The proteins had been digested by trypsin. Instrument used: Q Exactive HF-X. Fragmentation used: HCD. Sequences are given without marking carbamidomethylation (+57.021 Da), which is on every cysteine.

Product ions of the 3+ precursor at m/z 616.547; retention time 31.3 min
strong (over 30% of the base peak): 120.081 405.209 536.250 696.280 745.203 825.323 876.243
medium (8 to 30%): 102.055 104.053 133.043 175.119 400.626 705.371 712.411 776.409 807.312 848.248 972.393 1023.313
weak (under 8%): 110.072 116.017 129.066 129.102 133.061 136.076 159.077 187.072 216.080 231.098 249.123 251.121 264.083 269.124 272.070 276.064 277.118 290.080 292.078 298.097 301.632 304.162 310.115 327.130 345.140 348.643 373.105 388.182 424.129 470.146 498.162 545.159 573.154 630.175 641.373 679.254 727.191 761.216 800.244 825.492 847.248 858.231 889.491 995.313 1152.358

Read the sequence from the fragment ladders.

For the precursor at m/z 616.547 in charge state 3+, the neutral mass is 1846.619 Da.

y series, read from the C-terminus, starting from water plus a proton (19.018):
y1 175.119: +156.101 = R
y2 304.162: +129.043 = E
y3 405.209: +101.047 = T
y4 536.250: +131.041 = M
y5 696.280: +160.030 = C(+57.02)
y6 825.323: +129.043 = E
y7 972.393: +147.070 = F
Step from the final y ion to the whole peptide (MH+): 875.23 = a stretch of undetermined residues

b fragments, read from the N-terminus, starting with one proton (1.007):
b2 276.064: +275.057 = a gap that may be C(+57.02) + D (this step gives no order)
b4 573.154: +297.090 = a gap that may be C(+57.02) + H (this step gives no order)
b5 630.175: +57.021 = G
b6 745.203: +115.028 = D
b7 876.243: +131.040 = M
b8 1023.313: +147.070 = F
b9 1152.358: +129.045 = E

Result: {275.057}{297.090}GDMFECMTER, incomplete where a mass is shown.

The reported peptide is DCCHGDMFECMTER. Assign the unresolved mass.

275.057 Da is DC[Carbamidomethyl], whose residues add up to 275.058.
297.090 Da is C[Carbamidomethyl]H, whose residues add up to 297.090.
The peptide's calculated mass is 1846.620 Da.

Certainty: very strong
Annotation: 102.06 (imm. E) | 104.05 (imm. M) | 110.07 (imm. H) | 120.08 (imm. F) | 133.04 (imm. C(cam)) | 175.12 (y1) | 231.10 (internal TE) | 249.12 (internal FE-CO) | 264.08 (internal CM-CO) | 272.07 (internal EC-H2O) | 276.06 (b2) | 277.12 (internal FE) | 290.08 (internal EC) | 292.08 (internal CM) | 298.10 (internal CH) | 304.16 (y2) | 310.12 (internal HGD) | 348.64 (y5 2+) | 373.11 (b6 2+) | 388.18 (y3-NH3) | 405.21 (y3) | 470.15 (internal CHGD) | 536.25 (y4) | 545.16 (a4) | 573.15 (b4) | 630.18 (b5) | 679.25 (y5-NH3) | 696.28 (y5) | 727.19 (b6-H2O) | 745.20 (b6) | 807.31 (y6-H2O) | 825.32 (y6) | 848.25 (a7) | 858.23 (b7-H2O) | 876.24 (b7) | 972.39 (y7) | 995.31 (a8) | 1023.31 (b8) | 1152.36 (b9)